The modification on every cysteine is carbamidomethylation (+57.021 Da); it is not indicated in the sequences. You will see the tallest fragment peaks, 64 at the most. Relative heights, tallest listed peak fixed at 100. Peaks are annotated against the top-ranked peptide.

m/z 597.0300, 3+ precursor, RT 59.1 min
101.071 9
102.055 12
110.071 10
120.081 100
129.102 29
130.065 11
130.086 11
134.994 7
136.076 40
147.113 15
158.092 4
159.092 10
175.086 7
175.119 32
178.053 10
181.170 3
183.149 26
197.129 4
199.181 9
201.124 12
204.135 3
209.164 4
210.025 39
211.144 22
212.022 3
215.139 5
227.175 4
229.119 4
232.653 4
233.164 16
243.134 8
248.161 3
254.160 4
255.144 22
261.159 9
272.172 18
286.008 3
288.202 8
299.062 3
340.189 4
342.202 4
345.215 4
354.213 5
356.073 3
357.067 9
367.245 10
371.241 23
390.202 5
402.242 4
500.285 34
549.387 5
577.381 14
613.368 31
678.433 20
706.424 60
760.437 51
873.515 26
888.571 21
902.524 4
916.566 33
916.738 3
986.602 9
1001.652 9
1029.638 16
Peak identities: y(1) (175.12) | y(2) (272.17) | y(3) (371.24) | y(4) (500.29) | y(5) (613.37) | y(6) (760.44) | y(7) (873.52) | y(8) (986.60) | b(2) (254.16) | b(3) (367.25) | b(4)^2 (232.65) | b(5) (577.38) | b(6) (706.42) | b(7)^2 (402.24) | b(8) (916.57) | b(9) (1029.64) | y(1)-NH3 (158.09) | y(2)-NH3 (255.14) | y(3)-NH3 (354.21) | a(5) (549.39) | a(6) (678.43) | a(8) (888.57) | a(9) (1001.65) | int(PL-CO) (183.15) | int(VP) (197.13) | int(LL-CO) (199.18) | int(Q[Deamidated]V-CO) (201.12) | int(PL) (211.14) | int(LE-CO) (215.14) | int(LL) (227.18) | int(Q[Deamidated]V) (229.12) | int(LF-CO) (233.16) | int(LE) (243.13) | int(LF) (261.16) | int(PLE) (340.19) | int(LQ[Deamidated]V) (342.20) | int(FLQ[Deamidated]) (390.20) | immonium E (102.06) | immonium F (120.08)
Proposed sequence: RPLPLEPLLFLQ[Deamidated]VPR, probability 99%
Modified residues: deamidation on Q12
Calculated mass: 1788.0662 Da
Mass error: +1.1 ppm
Taxon: Homo sapiens

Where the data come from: The sample was obtained from Homo sapiens. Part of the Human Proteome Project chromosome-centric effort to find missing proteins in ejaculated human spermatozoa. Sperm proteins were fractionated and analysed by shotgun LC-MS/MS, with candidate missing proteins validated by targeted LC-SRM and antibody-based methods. Enzymatic digestion was performed using trypsin. Fragmentation method: HCD.